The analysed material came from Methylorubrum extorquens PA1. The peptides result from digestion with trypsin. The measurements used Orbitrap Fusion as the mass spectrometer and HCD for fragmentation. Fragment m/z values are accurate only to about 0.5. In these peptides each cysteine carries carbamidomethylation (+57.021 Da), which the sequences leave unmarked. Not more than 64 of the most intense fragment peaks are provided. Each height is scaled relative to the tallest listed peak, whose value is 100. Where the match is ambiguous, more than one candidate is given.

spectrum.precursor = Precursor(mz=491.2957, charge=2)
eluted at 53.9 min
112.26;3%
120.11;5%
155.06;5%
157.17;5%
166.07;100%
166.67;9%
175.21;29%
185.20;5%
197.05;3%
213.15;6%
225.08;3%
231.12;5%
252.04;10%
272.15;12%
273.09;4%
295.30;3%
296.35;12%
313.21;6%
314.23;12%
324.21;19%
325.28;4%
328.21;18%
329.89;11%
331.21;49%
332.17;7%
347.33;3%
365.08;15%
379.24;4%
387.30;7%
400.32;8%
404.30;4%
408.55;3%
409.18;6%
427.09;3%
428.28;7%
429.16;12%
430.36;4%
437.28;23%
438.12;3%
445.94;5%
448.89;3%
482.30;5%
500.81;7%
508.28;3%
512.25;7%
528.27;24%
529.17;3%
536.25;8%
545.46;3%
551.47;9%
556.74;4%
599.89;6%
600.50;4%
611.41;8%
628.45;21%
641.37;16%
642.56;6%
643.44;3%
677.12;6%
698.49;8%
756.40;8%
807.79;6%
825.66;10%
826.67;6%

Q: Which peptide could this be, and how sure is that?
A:
#1 [Gln->pyro-Glu]-QLVLVDRR	high

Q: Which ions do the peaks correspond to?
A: [(175.21, "y1"), (197.05, "a2"), (225.08, "b2"), (313.21, "y2-H2O"), (314.23, "y2-NH3"), (324.21, "b3"), (329.89, "y5(2+)"), (331.21, "y2"), (379.24, "y6(2+)"), (428.28, "y3-H2O"), (429.16, "y3-NH3"), (437.28, "b4"), (438.12, "b4+i"), (528.27, "y4-NH3"), (529.17, "y4-NH3+i"), (536.25, "b5"), (641.37, "y5-NH3"), (642.56, "y5-NH3+i")]

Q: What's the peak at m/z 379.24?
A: The signal at m/z 379.24 corresponds to y6(2+), namely the last 6 residues (VLVDRR), charge 2+.